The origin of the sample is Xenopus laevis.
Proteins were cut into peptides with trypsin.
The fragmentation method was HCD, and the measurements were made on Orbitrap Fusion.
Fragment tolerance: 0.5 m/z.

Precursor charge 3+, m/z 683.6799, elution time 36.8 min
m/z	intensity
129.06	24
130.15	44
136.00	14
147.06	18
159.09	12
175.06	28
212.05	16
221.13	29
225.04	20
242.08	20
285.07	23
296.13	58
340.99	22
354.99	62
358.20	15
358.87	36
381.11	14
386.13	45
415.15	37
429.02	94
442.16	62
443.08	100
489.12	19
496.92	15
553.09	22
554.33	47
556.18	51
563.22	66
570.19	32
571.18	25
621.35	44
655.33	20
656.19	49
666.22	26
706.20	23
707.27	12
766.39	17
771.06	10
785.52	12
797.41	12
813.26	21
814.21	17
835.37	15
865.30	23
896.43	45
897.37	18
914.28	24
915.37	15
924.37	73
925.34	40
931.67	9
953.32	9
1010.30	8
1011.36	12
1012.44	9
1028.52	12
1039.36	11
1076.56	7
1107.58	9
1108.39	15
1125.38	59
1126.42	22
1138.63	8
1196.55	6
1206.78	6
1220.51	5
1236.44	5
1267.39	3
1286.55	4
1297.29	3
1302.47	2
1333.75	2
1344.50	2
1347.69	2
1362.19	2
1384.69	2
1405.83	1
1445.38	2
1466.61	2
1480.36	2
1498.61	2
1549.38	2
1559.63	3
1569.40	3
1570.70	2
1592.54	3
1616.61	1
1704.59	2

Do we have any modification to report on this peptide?
Modifications to report: none.

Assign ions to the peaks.
y1 +R = 175.06, y4 +PGL = 442.16, y5 +Q = 570.19, y7 +NE = 813.26, y8 +T = 914.28, y9 +N = 1028.52, y10 +P = 1125.38, y10²⁺ = 563.22, y11 +A = 1196.55, y16²⁺ = 896.43, b3 +RTQ = 386.13, b4²⁺ +P = 242.08, b6 +PW = 766.39, b8 +SA = 924.37, b11 +PNT = 1236.44, y9-NH3 = 1011.36, y10-NH3 = 1108.39, y10-H2O²⁺ = 554.33, b7-H2O = 835.37, a1 = 129.06, a3 = 358.20, immonium W = 159.09, y8 isotope = 915.37, b8 isotope = 925.34, y9-NH3 isotope = 1012.44, y10 isotope = 1126.42

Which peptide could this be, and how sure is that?
RTQPPWSAPNTNEQPGLR
Reliability: 99%